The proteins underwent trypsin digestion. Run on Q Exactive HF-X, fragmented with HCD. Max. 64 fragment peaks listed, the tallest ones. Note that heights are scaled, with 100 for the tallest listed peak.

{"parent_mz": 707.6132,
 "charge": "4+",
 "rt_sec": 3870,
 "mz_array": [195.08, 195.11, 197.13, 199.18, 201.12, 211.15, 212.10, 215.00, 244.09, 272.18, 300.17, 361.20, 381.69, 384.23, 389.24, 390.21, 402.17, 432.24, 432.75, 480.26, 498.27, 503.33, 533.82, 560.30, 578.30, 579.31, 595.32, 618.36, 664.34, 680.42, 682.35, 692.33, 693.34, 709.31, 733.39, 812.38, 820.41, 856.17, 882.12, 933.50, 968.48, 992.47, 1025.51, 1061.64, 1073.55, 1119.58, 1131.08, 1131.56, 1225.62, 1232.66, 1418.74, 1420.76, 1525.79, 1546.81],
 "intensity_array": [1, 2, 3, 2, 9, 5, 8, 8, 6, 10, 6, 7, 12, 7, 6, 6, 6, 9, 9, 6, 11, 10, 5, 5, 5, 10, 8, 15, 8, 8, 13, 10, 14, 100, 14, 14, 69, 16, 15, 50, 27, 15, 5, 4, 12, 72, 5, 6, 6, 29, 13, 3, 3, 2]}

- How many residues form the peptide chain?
  It contains 25 residues.

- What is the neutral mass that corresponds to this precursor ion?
  The value is 2826.424 Da, the product of (m/z − 1.00728) and 4.

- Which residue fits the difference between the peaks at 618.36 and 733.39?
  That is a gap of 115.03, so it matches aspartate (D) (residue mass 115.03).

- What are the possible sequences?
  SPPSAKNPLSTSNQWLWISDDTVRK (confidence 99%)

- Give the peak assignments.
  195.11	int PP
201.12	int LS
211.15	int PL
212.10	int NP
381.69	b_8-NH3++
384.23	int PSAK
390.21	b_8++
498.27	int PSAKN
503.33	y_4
560.30	y_9++
595.32	int PPSAKN
618.36	y_5
664.34	b_7-H2O
682.35	b_7
733.39	y_6
820.41	y_7
933.50	y_8
968.48	y_16++
1073.55	y_18++
1119.58	y_9
1232.66	y_10
1418.74	y_11
1546.81	y_12

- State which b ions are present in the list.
  b7 and b8.

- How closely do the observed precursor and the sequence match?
  The m/z calculates to 707.6148, so the error is -2.2 ppm.

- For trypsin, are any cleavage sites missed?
  Uncut after K6 and R24; total 2.

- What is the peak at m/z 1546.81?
  What appears at m/z 1546.81 is y_12, namely the last 12 residues (QWLWISDDTVRK), charge 1+.